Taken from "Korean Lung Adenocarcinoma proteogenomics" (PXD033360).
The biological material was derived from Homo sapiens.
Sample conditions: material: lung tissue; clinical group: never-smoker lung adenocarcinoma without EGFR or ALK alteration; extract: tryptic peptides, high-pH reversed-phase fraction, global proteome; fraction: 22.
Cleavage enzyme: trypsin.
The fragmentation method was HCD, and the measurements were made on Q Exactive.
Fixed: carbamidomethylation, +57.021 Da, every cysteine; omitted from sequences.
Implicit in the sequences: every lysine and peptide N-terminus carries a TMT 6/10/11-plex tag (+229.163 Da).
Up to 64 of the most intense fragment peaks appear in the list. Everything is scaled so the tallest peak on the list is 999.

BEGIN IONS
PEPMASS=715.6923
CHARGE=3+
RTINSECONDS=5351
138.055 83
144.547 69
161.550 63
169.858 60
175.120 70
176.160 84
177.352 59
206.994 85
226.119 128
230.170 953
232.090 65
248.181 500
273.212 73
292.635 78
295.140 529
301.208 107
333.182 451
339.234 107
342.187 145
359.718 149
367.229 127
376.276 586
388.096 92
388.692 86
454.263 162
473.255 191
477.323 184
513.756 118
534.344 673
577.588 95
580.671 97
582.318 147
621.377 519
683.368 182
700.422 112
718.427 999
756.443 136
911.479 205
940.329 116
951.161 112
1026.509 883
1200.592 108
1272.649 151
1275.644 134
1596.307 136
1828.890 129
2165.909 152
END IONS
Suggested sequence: HSQTIDDP(+15.99)QCPSGTK (0.75); anything else (0.25)
Neutral mass: 2144.055 Da
Identified fragments: y1 (376.276); y2 (477.323); y3 (534.344); y4 (621.377); y5 (718.427); y5²⁺ (359.718); b1 (367.229); b2 (454.263); b3 (582.318); b4 (683.368); b4²⁺ (342.187); b6 (911.479); b7 (1026.509); b7²⁺ (513.756); y5-H2O (700.422); b4-H2O²⁺ (333.182); a1 (339.234); intact tag (230.170)